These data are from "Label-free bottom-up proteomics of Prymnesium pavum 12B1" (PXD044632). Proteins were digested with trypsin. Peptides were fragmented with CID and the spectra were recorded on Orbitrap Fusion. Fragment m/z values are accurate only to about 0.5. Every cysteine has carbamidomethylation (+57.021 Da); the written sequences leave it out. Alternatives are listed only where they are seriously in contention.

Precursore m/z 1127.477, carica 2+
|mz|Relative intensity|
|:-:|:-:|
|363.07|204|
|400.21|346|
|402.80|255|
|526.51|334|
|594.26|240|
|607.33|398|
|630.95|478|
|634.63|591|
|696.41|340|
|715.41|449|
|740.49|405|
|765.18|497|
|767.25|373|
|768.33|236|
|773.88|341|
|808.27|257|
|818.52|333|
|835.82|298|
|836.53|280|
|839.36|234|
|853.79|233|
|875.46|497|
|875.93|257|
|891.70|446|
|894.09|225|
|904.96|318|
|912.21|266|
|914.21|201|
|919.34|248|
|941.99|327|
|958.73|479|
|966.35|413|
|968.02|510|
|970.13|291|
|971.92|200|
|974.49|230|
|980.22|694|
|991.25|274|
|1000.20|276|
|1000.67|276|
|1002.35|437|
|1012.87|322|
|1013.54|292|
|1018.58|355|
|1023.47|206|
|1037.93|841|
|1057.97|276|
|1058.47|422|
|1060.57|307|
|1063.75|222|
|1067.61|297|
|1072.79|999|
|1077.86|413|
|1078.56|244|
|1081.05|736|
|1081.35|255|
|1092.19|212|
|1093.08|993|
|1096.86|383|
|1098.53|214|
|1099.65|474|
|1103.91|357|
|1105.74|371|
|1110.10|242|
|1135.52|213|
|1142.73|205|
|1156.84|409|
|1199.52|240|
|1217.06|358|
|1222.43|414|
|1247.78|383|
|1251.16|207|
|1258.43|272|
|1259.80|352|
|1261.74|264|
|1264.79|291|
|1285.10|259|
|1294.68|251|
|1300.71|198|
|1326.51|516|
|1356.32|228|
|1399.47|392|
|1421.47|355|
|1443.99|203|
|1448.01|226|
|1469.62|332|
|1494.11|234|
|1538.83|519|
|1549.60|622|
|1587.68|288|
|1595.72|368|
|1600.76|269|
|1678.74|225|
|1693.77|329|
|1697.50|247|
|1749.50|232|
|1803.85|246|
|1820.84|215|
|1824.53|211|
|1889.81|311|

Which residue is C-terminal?
That is arginine (R).

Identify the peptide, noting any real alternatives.
WCSCNIFSTQDHAAAACVR - 99%

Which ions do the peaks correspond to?
594.26 is b4+ | 773.88 is y14++ | 875.46 is b15++ | 1098.53 is y10+ | 1199.52 is y11+ | 1399.47 is b11+ | 1678.74 is b14+ | 1803.85 is y16-NH3+ or b16-NH3+ | 1820.84 is y16+ or b16+

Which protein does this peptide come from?
Multifunctional fusion protein (AB1Y20_019795, A0AB34JV15), residues 519 to 537; number of other genes with the same peptide: 2.

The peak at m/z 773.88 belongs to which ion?
What appears at m/z 773.88 is y14++, namely the last 14 residues (IFSTQDHAAAACVR), charge 2+.

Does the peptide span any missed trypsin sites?
No, none.